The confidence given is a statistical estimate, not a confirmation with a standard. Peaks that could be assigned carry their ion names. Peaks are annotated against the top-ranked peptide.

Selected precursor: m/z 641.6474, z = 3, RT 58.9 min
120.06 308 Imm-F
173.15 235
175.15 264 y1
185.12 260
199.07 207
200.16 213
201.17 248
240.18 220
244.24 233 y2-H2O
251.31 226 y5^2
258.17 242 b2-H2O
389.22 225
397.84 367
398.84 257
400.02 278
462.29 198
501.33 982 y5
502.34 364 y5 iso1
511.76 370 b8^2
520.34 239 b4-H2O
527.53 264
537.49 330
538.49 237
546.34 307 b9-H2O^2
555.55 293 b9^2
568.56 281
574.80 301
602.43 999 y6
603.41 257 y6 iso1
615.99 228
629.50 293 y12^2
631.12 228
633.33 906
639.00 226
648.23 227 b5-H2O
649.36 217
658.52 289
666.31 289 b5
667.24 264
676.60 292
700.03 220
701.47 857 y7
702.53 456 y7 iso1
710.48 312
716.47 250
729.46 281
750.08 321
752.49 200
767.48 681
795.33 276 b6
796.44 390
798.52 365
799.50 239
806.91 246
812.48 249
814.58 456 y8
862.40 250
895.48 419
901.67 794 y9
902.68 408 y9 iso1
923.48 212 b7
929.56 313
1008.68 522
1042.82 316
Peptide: QM(+15.99)FDQEQVSLVTPAASR
Estimated probability: 0.99
Chemical formula: C81H131N23O29S
Mass error: -0.0 ppm
Explained intensity: 43%
Bond coverage: 9 of 16
From protein: Myosin F (TGME49_278870, A0A125YRU2)
Residues: 1638-1654
Protein's organism: Toxoplasma gondii
Neutral mass: 1921.920 Da
Order not shown by the fragments: Q1-Q5, P13-S16

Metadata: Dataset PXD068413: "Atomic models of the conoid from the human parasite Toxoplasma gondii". Taxon: Toxoplasma gondii. Proteolysis was carried out with trypsin. MS/MS acquired on Orbitrap Eclipse. Fragments were measured at unit resolution, so match them within 0.5 m/z.